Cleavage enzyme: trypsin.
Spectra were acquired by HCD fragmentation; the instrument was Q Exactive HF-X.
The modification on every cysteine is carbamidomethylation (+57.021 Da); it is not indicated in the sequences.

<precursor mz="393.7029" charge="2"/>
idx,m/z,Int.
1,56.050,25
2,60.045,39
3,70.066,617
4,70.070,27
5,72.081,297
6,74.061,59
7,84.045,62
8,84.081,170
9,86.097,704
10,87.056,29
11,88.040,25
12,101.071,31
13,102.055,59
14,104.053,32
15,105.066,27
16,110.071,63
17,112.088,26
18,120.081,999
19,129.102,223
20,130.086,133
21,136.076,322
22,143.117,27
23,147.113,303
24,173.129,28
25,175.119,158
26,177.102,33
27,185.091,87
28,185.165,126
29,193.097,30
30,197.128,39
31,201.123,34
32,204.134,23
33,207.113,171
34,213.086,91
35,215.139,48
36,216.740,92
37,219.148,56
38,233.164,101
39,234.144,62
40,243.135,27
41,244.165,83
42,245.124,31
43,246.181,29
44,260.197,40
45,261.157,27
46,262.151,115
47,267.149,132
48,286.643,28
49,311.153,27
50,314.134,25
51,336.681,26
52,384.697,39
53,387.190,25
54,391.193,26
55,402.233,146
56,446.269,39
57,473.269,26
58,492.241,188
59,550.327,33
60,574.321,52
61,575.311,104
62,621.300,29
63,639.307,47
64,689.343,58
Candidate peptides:
#1 PDTAPASK (prob. 0.75)
#2 PDTQTPK (prob. 0.20)
The fragments do not clearly separate these candidates.
Annotation, assuming the first: 60.045 immonium S | 70.066 immonium P | 74.061 immonium T | 84.081 immonium K-NH3 | 88.040 immonium D | 129.102 y1-H2O | 130.086 y1-NH3 | 147.113 y1 | 185.091 a2 | 213.086 b2 | 234.144 y2 | 314.134 b3 | 384.697 prec-H2O++ | 402.233 y4 | 473.269 y5 | 574.321 y6 | 689.343 y7